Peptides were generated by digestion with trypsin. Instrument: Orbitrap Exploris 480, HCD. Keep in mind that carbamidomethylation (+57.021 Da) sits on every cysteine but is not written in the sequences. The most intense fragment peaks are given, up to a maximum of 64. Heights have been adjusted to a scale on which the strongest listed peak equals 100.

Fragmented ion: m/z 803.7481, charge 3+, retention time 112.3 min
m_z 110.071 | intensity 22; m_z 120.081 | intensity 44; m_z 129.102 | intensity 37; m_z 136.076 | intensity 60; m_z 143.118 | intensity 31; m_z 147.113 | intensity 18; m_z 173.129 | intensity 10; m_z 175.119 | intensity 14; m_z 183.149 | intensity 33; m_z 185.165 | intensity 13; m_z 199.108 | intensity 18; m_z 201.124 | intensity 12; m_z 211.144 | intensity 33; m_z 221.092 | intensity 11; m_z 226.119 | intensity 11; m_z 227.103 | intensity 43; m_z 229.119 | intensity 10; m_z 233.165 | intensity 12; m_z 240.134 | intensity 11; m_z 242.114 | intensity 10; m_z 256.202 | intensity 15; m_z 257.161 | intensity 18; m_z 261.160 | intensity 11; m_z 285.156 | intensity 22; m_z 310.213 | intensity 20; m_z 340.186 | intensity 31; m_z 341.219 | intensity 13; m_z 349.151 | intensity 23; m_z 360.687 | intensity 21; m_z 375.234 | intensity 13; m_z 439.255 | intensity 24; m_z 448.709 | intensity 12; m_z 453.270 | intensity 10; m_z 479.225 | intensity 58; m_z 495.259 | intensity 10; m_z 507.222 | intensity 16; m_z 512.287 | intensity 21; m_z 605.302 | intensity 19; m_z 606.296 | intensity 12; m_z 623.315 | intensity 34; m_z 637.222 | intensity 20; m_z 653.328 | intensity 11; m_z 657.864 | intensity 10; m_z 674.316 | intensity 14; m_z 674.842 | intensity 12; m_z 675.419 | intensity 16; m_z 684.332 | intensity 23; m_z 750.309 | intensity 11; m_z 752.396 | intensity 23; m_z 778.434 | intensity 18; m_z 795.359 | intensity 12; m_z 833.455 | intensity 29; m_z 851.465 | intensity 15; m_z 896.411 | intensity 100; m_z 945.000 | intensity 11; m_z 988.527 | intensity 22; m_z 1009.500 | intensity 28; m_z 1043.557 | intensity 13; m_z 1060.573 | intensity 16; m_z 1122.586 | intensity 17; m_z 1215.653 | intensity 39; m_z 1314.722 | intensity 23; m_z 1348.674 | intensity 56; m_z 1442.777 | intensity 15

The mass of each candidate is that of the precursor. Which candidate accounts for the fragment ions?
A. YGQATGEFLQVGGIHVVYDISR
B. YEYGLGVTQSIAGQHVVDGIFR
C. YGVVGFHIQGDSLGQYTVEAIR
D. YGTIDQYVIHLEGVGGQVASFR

Pick A, YGQATGEFLQVGGIHVVYDISR.

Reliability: secure
Identified fragments: immonium H at 110.07; immonium F at 120.08; immonium Y at 136.08; y1 at 175.12; b2 at 221.09; internal QVG at 285.16; internal LQV at 341.22; b3 at 349.15; y3 at 375.23; y5 at 653.33; y12(2+) at 657.86; y6 at 752.40; y14(2+) at 778.43; y7-H2O at 833.46; y7 at 851.47; y17(2+) at 945.00; y8 at 988.53; y11 at 1215.65; y12 at 1314.72; y13 at 1442.78